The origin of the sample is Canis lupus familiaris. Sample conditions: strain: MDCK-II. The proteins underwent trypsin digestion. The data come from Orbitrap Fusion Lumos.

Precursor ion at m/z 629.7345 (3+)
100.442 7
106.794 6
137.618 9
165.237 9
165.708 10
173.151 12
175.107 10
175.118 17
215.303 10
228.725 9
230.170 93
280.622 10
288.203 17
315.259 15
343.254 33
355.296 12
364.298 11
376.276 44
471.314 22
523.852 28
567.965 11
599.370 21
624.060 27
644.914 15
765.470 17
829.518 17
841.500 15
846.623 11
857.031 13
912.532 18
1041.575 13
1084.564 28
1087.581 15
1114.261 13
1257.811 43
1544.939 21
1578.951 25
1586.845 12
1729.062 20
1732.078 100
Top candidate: (+229.16)-LQQIEAELK(+229.16)K(+229.16), 0.99
Mods: a TMT 6/10/11-plex tag on the N-terminus, a TMT 6/10/11-plex tag on K9 and a TMT 6/10/11-plex tag on K10 | Formula: C77[13C]12H154N17[15N]3O23 | Calculated monoisotopic mass: 1886.1809 Da | Intensity explained: 45% | Observed mass: 1886.182 Da | Residues the ladder does not order: I4-E5, L8-K9
Assigned peaks:
376.276	y1
846.623	y3
523.852	y5^2+
644.914	y7^2+
1544.939	y9
343.254	b1
471.314	b2
599.370	b3
841.500	b5
912.532	b6
1041.575	b7
315.259	a1
624.060	precursor-17^3+
230.170	tag ion